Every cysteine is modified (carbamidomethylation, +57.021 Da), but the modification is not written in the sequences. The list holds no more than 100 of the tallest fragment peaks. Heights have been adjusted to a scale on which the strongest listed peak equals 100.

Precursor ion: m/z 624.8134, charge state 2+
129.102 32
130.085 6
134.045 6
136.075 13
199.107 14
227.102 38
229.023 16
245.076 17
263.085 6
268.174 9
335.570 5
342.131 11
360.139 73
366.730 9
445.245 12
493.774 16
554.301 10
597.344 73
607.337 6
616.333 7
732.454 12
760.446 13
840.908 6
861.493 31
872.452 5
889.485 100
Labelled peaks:
134.05 y1
136.08 imm. Y
199.11 int(EP-CO)
227.10 int(EP)
245.08 y2-H2O
263.09 y2
268.17 b2-NH3
342.13 y3-H2O
360.14 y3
445.25 b7^2+
493.77 b8^2+
732.45 a6
760.45 b6
861.49 a7
872.45 b7-NH3
889.49 b7
Peptide matches:
1. KRLAQYEPED	probable, 90%
Mods: none | Molecular formula: C54H85N15O19 | Calculated mass: 1247.6146 Da | From protein: Leucine zipper transcription factor-like protein 1 (LZTFL1, Q9NQ48) | Position in protein: 290-299 | Species: Homo sapiens | Residues the ladder does not order: K1-Y6

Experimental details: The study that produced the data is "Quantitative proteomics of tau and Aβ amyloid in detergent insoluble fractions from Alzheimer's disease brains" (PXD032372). Species: Homo sapiens. Conditions of this sample: material: frontal cortex; clinical group: Alzheimer's disease. Enzyme used for proteolysis: Lys-N. These are HCD spectra acquired on Orbitrap Eclipse.